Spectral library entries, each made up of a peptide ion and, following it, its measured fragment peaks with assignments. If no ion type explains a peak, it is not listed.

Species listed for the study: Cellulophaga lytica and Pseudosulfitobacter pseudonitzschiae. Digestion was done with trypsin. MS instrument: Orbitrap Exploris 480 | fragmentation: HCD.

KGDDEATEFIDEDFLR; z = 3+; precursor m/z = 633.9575
102.056=25 (immonium E)
120.081=77 (immonium F)
175.120=10 (y1)
283.142=18 (b3-H2O)
435.270=17 (y3)
550.300=18 (y4)
616.261=12 (b6)
679.346=27 (y5)
699.296=11 (b7-H2O)
717.301=11 (b7)
794.367=100 (y6)
828.337=11 (b8-H2O)
846.349=61 (b8)
907.456=32 (y7)
993.417=43 (b9)
1054.523=11 (y8)
Confidence: 99%

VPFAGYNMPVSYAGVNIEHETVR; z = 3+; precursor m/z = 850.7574
120.081=28 (immonium F)
136.076=94 (immonium Y)
169.134=42 (a2)
175.119=21 (y1)
197.129=48 (b2)
217.134=32 (PF-CO internal)
245.128=27 (PF internal)
266.151=20 (PVS-H2O internal)
284.161=15 (PVS internal)
316.166=32 (PFA internal)
335.134=16 (GYN internal)
344.197=19 (b3)
375.235=16 (y3)
415.236=23 (b4)
499.255=26 (y8(2+))
504.279=17 (y4)
536.254=14 (PFAGY internal)
577.303=27 (y10(2+))
612.821=20 (y11(2+))
641.338=54 (y5)
650.294=14 (PFAGYN internal)
737.869=27 (y13(2+))
749.360=34 (b7)
770.380=61 (y6)
835.929=100 (y15(2+))
880.403=71 (b8)
883.462=31 (y7)
901.451=26 (y16(2+))
958.473=22 (y17(2+))
997.506=91 (y8)
1068.522=32 (y19(2+))
1076.527=24 (b10)
1096.570=21 (y9)
1104.039=30 (y20(2+))
1145.548=29 (b11-H2O)
1153.597=99 (y10)
1163.559=21 (b11)
1177.571=20 (y21(2+))
1224.634=55 (y11)
1387.696=23 (y12)
1474.738=33 (y13)
1670.855=26 (y15)
Confidence: 98%

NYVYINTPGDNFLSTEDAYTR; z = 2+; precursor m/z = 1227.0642
136.076=8 (immonium Y)
175.119=4 (y1)
216.098=6 (NT internal)
228.134=3 (IN internal)
235.144=4 (YV-CO internal)
249.160=4 (YI-CO internal)
250.119=26 (a2)
263.139=8 (YV internal)
276.167=6 (y2)
277.154=4 (YI internal)
278.114=52 (b2)
329.182=4 (INT internal)
349.187=7 (a3)
359.171=4 (b3-H2O)
360.155=5 (b3-NH3)
376.225=3 (VYI internal)
377.182=100 (b3)
391.197=10 (YIN internal)
426.203=4 (YVY internal)
439.230=7 (y3)
490.268=5 (VYIN internal)
492.246=7 (YINT internal)
510.268=22 (y4)
512.250=3 (a4)
523.219=6 (b4-NH3)
540.245=42 (b4)
625.298=10 (y5)
636.305=3 (b5-NH3)
653.329=13 (b5)
754.341=6 (y6)
767.375=3 (b6)
793.360=13 (y14(2+))
843.888=4 (y15(2+))
844.385=4 (y15(2+) M+1)
850.413=3 (b7-H2O)
851.399=6 (b7-NH3)
855.385=8 (y7)
868.421=12 (b7)
892.396=5 (y16-NH3(2+))
942.417=23 (y8)
1030.471=4 (y18-NH3(2+))
1055.499=10 (y9)
1202.569=7 (y10)
1316.611=13 (y11)
1431.646=3 (y12)
1488.662=7 (y13)
1568.700=4 (y14-NH3)
1585.715=75 (y14)
1686.773=13 (y15)
1783.782=7 (y16-NH3)
1800.812=19 (y16)
1913.878=6 (y17)
Confidence: 99%